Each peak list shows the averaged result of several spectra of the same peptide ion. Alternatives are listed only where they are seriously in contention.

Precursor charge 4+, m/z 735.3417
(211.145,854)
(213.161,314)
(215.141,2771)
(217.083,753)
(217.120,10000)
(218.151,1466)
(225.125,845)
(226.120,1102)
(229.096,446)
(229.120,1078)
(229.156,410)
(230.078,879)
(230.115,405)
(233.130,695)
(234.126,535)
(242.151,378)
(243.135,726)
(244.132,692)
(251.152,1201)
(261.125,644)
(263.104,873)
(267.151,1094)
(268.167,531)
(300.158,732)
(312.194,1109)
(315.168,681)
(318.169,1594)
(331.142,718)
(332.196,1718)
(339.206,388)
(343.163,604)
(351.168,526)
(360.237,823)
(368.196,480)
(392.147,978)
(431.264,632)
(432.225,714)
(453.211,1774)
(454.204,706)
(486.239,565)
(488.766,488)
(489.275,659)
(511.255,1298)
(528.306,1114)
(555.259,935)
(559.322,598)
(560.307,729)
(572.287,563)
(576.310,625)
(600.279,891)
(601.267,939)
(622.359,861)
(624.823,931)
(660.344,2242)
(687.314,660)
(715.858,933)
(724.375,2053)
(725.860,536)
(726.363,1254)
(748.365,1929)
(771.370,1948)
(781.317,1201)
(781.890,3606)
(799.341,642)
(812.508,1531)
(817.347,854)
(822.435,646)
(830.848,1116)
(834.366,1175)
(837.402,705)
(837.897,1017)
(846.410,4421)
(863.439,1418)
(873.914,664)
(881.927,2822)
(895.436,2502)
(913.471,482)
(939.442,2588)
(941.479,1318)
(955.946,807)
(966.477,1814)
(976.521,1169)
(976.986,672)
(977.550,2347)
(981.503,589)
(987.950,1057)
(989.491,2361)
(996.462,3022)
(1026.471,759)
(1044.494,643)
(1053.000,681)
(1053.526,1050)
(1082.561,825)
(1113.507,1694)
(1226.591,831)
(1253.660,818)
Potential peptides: {"EIGNGFSELNDAEDQAERFQEQVNAK": "99%"}
Theoretical neutral mass: 2937.3377 Da
Matched intensity: 38%
Cleavages seen: 16 of 25
Organism: Escherichia coli
Explained peaks:
* 218.151 = y2
* 332.196 = y3
* 431.264 = y4
* 559.322 = y5
* 560.307 = y9++
* 624.823 = y10++
* 660.344 = y11++
* 724.375 = y12++
* 781.890 = y13++
* 846.410 = y14++
* 881.927 = y15++
* 939.442 = y16++
* 996.462 = y17++
* 1053.000 = y18++
* 243.135 = b2
* 300.158 = b3
* 834.366 = b8
* 315.168 = y3-NH3
* 715.858 = y12-NH3++
* 837.402 = y14-H2O++
* 837.897 = y14-NH3++
* 987.950 = y17-NH3++
* 225.125 = b2-H2O
* 453.211 = b5-H2O
* 600.279 = b6-H2O
* 601.267 = b6-NH3
* 687.314 = b7-H2O
* 817.347 = b8-NH3
* 215.141 = a2
* 229.096 = internal GNG
* 343.163 = internal LND

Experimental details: Species of origin: Escherichia coli. Fragmentation by HCD.